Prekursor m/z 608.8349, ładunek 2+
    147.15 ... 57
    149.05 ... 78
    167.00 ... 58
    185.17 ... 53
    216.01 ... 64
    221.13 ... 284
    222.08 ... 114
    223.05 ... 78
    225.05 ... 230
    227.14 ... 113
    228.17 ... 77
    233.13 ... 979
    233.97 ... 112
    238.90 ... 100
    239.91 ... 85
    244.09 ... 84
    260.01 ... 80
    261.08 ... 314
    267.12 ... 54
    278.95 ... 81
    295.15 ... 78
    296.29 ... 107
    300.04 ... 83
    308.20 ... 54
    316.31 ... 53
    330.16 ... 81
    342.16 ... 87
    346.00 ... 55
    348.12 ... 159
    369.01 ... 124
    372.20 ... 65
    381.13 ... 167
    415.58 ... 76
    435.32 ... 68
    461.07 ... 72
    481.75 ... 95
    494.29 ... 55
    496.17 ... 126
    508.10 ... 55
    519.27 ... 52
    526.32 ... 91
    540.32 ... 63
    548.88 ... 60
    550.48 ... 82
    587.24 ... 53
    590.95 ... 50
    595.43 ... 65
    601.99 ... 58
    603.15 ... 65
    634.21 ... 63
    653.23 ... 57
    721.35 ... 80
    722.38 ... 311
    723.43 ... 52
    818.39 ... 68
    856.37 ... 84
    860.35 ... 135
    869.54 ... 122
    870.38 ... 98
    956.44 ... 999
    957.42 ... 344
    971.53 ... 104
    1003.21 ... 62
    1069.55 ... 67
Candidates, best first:
* FLSFLIDYAK (99%)
Mods: none
Theoretical neutral mass: 1215.6540 Da
Precursor error: +1.1 ppm
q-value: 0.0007
Protein match: ATP-grasp domain-containing protein (HMPREF0389_00597, D6GPH7)
Location: 115-124
Neutral mass: 1215.655 Da
Fragment ions: 147.15 (y1), 381.13 (y3), 496.17 (y4), 722.38 (y6), 869.54 (y7), 435.32 (y7++), 956.44 (y8), 1069.55 (y9), 261.08 (b2), 348.12 (b3), 721.35 (b6), 296.29 (y5-H2O++), 526.32 (y9-H2O++), 244.09 (b2-NH3), 330.16 (b3-H2O), 818.39 (b7-H2O), 233.13 (a2), 723.43 (y6 iso1), 957.42 (y8 iso1)

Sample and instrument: Source organism: Filifactor alocis. Experimental condition: material: cells; medium: fastidious anaerobe agar; time: 3 days; extract: tryptic digest (PreOmics iST). Proteins were proteolysed with trypsin. MS instrument: Orbitrap Fusion | fragmentation: HCD. Expect fragment mass errors of up to 0.5 m/z.